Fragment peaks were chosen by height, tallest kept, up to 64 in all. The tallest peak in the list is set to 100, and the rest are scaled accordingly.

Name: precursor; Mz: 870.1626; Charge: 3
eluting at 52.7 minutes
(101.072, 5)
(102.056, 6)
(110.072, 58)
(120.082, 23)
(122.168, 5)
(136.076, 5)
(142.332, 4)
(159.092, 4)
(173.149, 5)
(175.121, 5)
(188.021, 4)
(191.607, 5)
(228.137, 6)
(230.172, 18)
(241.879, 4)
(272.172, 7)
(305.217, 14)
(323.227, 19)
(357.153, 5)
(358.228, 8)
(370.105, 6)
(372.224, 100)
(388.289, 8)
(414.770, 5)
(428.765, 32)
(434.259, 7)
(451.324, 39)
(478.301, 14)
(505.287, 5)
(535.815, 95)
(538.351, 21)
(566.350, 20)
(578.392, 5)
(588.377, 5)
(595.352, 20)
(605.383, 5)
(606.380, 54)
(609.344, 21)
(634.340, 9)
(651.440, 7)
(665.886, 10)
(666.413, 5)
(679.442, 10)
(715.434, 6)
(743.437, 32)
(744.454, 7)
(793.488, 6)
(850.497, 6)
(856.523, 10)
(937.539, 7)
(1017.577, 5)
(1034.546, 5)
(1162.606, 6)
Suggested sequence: (tmtpro)-TSLHIVDFLVQNSGNLDK(tmtpro)
Confidence: 99%
PTMs: a TMTpro tag on the N-terminus and a TMTpro tag on K18
Molecular formula: C104[13C]14H192N26[15N]4O35
Theoretical neutral mass: 2607.4517 Da
Intensity explained: 73%
Backbone bonds with an ion: 14 of 17
Source protein: Arf-GAP with SH3 domain, ANK repeat and PH domain-containing protein 2 (Asap2, Q7SIG6)
Position in protein: 602-619
Order not shown by the fragments: T1-L3, Q11-N12
Marked peaks: 372.224 b4++ | 535.815 b7++ | 110.072 imm H | 606.380 b3 | 451.324 y1 | 743.437 b4 | 428.765 b5++ | 120.082 imm F | 609.344 b8++ | 566.350 y2 | 478.301 b6++ | 305.217 cleaved tag | 665.886 b9++ | 856.523 b5 | 679.442 y3 | 937.539 y6 | 1162.606 y8-NH3 | 228.137 int. VQ | 715.434 b10++ | 850.497 y5 | 793.488 y4 | 1034.546 y7-NH3 | 101.072 imm Q | 578.392 a3 | 588.377 b3-H2O

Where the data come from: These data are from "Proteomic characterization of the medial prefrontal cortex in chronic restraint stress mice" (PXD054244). Taxonomy: Mus musculus. Protein digestion was performed with trypsin. Run on Orbitrap Fusion Lumos.